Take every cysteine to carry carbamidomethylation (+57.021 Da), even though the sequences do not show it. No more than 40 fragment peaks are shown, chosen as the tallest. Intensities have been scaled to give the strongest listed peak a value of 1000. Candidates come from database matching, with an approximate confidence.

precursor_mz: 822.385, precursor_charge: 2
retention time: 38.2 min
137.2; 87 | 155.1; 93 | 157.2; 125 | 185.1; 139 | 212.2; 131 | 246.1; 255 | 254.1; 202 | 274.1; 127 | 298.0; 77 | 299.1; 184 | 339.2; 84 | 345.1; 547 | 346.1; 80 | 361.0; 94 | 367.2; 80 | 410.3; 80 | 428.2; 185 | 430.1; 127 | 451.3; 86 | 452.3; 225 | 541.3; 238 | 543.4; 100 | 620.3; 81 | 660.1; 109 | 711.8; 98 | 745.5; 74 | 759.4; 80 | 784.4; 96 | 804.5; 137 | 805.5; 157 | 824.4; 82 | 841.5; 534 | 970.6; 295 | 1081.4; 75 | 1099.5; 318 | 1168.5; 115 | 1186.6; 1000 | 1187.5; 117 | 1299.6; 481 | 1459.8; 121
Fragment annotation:
y1 155.1
y2 212.2
y3 299.1
y4 428.2
y5 541.3
y7 784.4
y8 841.5
y9 970.6
y10 1099.5
y11 1186.6
y12 1299.6
y13 1459.8
b2 185.1
b3 345.1
y1-H2O 137.2
y4-H2O 410.3
y8-NH3 824.4
y10-H2O 1081.4
y11-H2O 1168.5
a2 157.2
y11 13C 1187.5
What it could be:
  LACLSEEGNEIESGK(+8) (confidence 0.99)
Formula: C60[13C]6H110N16[15N]2O28S
Theoretical neutral mass: 1642.7600 Da
Explained intensity: 69%
Protein: Exosome complex exonuclease RRP44 (DIS3, Q9Y2L1)
Location: 211-225
Organism: Homo sapiens
Observed mass: 1642.755 Da
Order not shown by the fragments: L1-A2, N9-E10

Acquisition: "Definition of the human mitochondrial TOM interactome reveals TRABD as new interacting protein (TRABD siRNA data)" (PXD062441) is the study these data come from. Derived from Homo sapiens. SILAC-labelled HEK293 Flp-In T-REx cells, siRNA knockdown for 72 h, equal lysate amounts mixed, urea lysis, reduction/alkylation, tryptic in-solution digestion; Vanquish Neo UHPLC coupled to Orbitrap Ascend Tribrid. Sample details: strain: HEK293 Flp-In T-REx; material: whole cell lysate; medium: SILAC DMEM high glucose with 10% dialyzed FBS; time: 72 h after siRNA transfection; silac mix: TRABD siRNA versus non-targeting siRNA. Digestion: trypsin. Instrument: Orbitrap Ascend; fragmentation: HCD. Fragment m/z values are accurate only to about 0.5.